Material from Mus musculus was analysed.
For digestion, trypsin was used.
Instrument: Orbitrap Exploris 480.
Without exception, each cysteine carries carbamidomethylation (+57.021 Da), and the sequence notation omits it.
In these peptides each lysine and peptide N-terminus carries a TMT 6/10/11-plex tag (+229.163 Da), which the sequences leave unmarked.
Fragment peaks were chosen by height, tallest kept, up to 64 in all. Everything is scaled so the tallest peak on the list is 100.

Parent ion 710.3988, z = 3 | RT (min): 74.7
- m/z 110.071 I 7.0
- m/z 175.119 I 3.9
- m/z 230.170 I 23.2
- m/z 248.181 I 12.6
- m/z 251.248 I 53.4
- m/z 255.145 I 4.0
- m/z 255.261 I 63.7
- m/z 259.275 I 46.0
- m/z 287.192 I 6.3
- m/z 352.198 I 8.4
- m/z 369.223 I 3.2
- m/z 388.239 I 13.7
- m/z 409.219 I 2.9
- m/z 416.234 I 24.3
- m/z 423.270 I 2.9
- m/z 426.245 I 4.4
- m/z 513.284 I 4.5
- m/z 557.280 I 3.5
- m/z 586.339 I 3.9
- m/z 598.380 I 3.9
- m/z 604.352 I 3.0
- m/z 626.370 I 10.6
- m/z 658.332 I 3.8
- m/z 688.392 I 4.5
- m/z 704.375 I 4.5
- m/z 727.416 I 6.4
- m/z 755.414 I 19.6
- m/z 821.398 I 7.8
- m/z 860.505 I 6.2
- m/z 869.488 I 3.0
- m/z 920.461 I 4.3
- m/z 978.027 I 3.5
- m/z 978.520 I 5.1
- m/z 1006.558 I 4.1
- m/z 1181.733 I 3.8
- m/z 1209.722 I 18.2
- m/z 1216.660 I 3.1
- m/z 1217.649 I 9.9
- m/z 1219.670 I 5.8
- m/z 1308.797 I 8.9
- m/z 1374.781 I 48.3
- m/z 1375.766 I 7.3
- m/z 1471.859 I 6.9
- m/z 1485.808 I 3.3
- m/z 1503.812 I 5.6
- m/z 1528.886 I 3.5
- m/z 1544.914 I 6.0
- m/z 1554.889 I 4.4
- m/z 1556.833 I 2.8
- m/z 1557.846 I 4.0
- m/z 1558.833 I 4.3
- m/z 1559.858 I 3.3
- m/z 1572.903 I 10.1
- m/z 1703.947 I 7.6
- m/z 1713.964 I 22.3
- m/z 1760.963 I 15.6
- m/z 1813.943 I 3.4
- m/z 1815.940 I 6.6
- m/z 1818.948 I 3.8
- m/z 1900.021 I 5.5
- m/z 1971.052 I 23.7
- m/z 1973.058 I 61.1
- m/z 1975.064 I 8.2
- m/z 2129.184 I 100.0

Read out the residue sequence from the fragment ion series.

The neutral mass is 2128.175 Da for the 3+ precursor at m/z 710.3988.

y ladder (C-terminus first), start = water + proton (19.018):
y1 175.119: +156.101 = R
y3 369.223: +194.104 = a gap consistent with P + P
y4 426.245: +57.022 = G
y5 557.280: +131.035 = M
y6 658.332: +101.052 = T
y7 821.398: +163.066 = Y
y8 920.461: +99.063 = V
y10 1374.781: +454.320 = possibly K(+229.16) + P
y11 1503.812: +129.031 = E
y13 1713.964: +210.152 = possibly L/I + P
From the final y ion to the full peptide (MH+): 415.22 = possibly A + D, or E + G, after taking off the terminal +229.16

b ladder, read from the N-terminal end, beginning with a proton (1.007):
b1 287.192: +286.185 = G with the terminal +229.16
b2 416.234: +129.042 = a gap consistent with E
b3 513.284: +97.050 = P
b4 626.370: +113.086 = L/I
b5 755.414: +129.044 = E
b7 1209.722: +454.308 = possibly K(+229.16) + P
b8 1308.797: +99.075 = V
b9 1471.859: +163.062 = Y
b10 1572.903: +101.044 = T
b11 1703.947: +131.044 = M
b12 1760.963: +57.016 = G
End of the b ladder to MH+ - H2O: 350.21 = a gap, not read here

What the steps support is G{129.042}PLE{454.308}VYTMG{194.104}R; they leave the rest open. Leu and Ile weigh the same, so both are written L.

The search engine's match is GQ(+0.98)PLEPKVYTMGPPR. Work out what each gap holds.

129.042: Q(+0.98), 129.043 by calculation
454.308: PK(+229.16), 454.311 by calculation
194.104: PP, 194.106 by calculation
Total: 2128.176 Da calculated, 2128.175 Da from the precursor.

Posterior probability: 99%
Fragment ions:
  175.119 y1
  230.170 intact tag
  255.145 y2-NH3
  287.192 b1
  352.198 y3-NH3
  369.223 y3
  388.239 a2
  409.219 y4-NH3
  416.234 b2
  426.245 y4
  513.284 b3
  557.280 y5
  598.380 a4
  626.370 b4
  658.332 y6
  727.416 b9-H2O++
  755.414 b5
  821.398 y7
  920.461 y8
  978.027 b14++
  1181.733 a7
  1209.722 b7
  1308.797 b8
  1374.781 y10
  1471.859 b9
  1485.808 y11-H2O
  1503.812 y11
  1544.914 a10
  1554.889 b10-H2O
  1572.903 b10
  1703.947 b11
  1713.964 y13
  1760.963 b12
  2129.184 precursor